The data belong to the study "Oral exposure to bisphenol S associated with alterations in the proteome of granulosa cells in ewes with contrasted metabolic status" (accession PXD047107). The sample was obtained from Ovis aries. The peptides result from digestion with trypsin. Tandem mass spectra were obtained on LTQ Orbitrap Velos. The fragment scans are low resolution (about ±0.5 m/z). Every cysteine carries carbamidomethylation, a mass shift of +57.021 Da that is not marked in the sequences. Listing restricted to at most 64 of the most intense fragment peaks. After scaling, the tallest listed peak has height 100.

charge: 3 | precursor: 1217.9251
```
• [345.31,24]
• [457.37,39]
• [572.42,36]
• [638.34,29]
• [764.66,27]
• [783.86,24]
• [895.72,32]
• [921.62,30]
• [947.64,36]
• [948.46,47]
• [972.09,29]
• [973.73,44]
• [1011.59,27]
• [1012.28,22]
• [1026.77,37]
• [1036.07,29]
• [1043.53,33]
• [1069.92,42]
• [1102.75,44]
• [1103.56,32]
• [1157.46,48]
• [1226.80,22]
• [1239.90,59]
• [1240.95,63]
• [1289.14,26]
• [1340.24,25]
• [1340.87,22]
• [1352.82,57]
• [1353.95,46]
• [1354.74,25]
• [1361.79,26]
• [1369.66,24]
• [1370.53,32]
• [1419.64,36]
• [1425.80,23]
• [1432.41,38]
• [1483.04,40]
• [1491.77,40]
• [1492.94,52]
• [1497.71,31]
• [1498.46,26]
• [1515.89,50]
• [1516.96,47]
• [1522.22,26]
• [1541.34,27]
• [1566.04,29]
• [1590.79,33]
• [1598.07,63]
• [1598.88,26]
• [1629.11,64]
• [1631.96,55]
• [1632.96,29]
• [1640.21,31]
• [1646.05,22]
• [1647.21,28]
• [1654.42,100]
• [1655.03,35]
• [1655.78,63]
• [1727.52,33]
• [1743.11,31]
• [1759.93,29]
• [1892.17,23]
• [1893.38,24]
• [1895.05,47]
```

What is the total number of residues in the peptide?
Its length is 31 residues.

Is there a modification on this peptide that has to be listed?
No, there is none to report.

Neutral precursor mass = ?
The calculation (m/z − 1.00728) × 3 returns 3650.753 Da.

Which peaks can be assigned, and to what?
345.31 is y3+, 973.73 is y9+, 1102.75 is y10+, 1239.90 is y11+, 1352.82 is y12+, 1515.89 is y13+, 1629.11 is y14+, 947.64 is y16++, 1011.59 is y17++, 1369.66 is y23++, 1590.79 is y27++, 948.46 is b16++, 1340.24 is b22++, 1598.07 is b27++, 1654.42 is b28++, 1759.93 is y30-H2O++, 572.42 is y5+ or b5+, 1103.56 is y10+ isotope, 1353.95 is y12+ isotope, 1516.96 is y13+ isotope

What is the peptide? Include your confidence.
DNENVVNEYSSHLEKHQLYIHETVNSNIPTK
P(correct): 0.99